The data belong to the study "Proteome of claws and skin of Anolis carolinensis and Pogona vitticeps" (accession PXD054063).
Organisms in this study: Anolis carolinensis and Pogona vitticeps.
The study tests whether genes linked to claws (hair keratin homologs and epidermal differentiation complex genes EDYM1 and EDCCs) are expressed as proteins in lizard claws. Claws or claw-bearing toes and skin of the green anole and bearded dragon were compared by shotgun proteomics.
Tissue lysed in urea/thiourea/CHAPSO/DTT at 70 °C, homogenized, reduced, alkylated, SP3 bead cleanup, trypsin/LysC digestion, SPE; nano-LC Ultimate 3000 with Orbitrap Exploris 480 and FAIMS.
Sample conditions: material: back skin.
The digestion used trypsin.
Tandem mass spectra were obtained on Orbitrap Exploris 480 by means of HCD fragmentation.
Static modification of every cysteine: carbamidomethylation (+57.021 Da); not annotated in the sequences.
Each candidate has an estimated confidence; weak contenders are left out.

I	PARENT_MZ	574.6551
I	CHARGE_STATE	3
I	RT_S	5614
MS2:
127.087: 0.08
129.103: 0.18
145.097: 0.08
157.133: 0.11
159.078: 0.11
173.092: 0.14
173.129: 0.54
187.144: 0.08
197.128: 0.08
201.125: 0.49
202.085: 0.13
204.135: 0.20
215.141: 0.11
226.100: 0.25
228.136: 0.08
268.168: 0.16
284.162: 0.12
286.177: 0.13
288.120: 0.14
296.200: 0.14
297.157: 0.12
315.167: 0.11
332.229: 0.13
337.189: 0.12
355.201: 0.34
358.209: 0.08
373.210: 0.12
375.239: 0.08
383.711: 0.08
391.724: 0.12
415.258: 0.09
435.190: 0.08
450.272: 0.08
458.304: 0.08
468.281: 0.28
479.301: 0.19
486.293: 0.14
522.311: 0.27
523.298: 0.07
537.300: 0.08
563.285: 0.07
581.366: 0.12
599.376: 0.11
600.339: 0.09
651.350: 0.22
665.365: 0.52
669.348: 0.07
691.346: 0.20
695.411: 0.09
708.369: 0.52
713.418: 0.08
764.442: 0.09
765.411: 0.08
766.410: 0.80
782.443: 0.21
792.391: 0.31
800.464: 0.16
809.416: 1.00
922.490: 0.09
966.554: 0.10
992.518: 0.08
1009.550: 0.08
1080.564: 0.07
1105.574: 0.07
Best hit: LSITALNSLTGEFK[+43.0058]GK
Conf.: fairly high, 90%
Chemical formula: C76H128N20O25
Bond coverage: 12 of 15
Order not shown by the fragments: L1-S2, I3-T4, G15-K16
What each peak is:
| m/z | ion |
|---|---|
| 204.135 | y2 |
| 375.239 | y3 |
| 522.311 | y4 |
| 651.350 | y5 |
| 708.369 | y6 |
| 809.416 | y7 |
| 922.490 | y8 |
| 1009.550 | y9 |
| 201.125 | b2 |
| 415.258 | b4 |
| 486.293 | b5 |
| 599.376 | b6 |
| 713.418 | b7 |
| 800.464 | b8 |
| 129.103 | y1-H2O |
| 358.209 | y3-NH3 |
| 691.346 | y6-NH3 |
| 792.391 | y7-NH3 |
| 992.518 | y9-NH3 |
| 1105.574 | y10-H2O |
| 296.200 | b3-H2O |
| 468.281 | b5-H2O |
| 581.366 | b6-H2O |
| 695.411 | b7-H2O |
| 782.443 | b8-H2O |
| 173.129 | a2 |
| 145.097 | TA-CO internal |
| 159.078 | TG internal |
| 173.092 | TA internal |
| 187.144 | IT-CO internal |
| 197.128 | IT-H2O internal |
| 202.085 | NS internal |
| 215.141 | IT internal |
| 228.136 | LN internal |
| 268.168 | ITA-H2O internal |
| 286.177 | ITA internal |
| 288.120 | TGE internal |
| 297.157 | LNS-H2O internal |
| 315.167 | LNS internal |
| 373.210 | SITA internal |
| 435.190 | TGEF internal |